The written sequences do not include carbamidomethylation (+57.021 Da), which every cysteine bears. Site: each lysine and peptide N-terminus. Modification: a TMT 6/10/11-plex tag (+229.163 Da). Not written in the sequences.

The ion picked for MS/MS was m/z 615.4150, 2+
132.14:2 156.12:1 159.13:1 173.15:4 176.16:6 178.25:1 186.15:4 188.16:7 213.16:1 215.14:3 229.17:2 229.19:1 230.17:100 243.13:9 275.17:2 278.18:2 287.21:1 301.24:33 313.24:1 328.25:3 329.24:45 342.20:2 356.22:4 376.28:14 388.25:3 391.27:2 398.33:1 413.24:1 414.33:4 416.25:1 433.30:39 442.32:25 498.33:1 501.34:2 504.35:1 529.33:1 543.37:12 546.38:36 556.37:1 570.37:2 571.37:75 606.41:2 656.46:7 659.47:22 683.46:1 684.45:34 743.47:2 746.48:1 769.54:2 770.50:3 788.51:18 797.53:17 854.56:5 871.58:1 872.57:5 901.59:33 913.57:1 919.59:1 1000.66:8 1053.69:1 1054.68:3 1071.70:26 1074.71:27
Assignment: VLEILGK (prob. 0.99)
Mass error: -0.5 ppm; Share of listed intensity explained: 80%; Cleavages seen: 6 of 6; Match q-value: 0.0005; Protein match: Nicotinamide phosphoribosyltransferase (NAMPT, P43490); Residues whose order the peaks leave open: none
Fragment ions:
230.17 intact tag
571.37 b3
329.24 b1
433.30 y2
546.38 y3
684.45 b4
301.24 a1
901.59 y6
442.32 b2
659.47 y4
788.51 y5
797.53 b5
376.28 y1
543.37 a3
243.13 internal LE
656.46 a4
854.56 b6
414.33 a2
356.22 internal LEI
770.50 y5-H2O
215.14 internal LE-CO
769.54 a5
606.41 p-H2O++
413.24 internal EILG

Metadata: The sample was taken from Homo sapiens. Secretomes dried, processed by SP3, digested with trypsin/LysC, TMT-labelled, pooled, high-pH reversed-phase fractionated into 8 fractions; nanoLC C18 50 cm, DDA on Q Exactive Plus or Orbitrap Fusion Lumos. Recorded for this sample: material: secretome (cell culture supernatant). Protein cleavage by trypsin.